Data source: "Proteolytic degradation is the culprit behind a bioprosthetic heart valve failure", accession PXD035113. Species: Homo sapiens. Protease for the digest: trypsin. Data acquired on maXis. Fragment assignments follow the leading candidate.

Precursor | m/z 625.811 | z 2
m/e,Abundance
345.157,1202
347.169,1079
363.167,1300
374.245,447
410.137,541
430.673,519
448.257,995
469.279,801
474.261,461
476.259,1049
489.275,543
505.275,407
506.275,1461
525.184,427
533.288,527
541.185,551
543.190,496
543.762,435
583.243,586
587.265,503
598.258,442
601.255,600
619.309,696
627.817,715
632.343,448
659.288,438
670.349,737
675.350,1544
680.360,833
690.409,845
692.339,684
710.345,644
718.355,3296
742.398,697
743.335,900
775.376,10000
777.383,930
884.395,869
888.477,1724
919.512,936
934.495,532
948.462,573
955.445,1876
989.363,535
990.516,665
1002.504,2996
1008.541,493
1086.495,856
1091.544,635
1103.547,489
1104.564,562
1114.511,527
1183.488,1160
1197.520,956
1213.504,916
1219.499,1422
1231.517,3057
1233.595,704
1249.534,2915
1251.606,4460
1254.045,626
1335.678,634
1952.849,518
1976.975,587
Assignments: 506.275 (y4), 718.355 (y6 +PD), 775.376 (y7 +G), 1002.504 (y9 +NI), 1103.547 (y10 +T), 363.167 (b3 +FTN), 543.762 (y10-NH3^2), 345.157 (b3-H2O)
Best candidate: FTNIGPDTMRV - 0.99
PTMs: none
Formula: C54H87N15O17S
Calculated monoisotopic mass: 1249.6125 Da
Share of listed intensity explained: 30%
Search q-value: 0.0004
Protein's organism: Homo sapiens
Measured neutral mass: 1249.607 Da
Residues the ladder does not order: P6-D7, T8-V11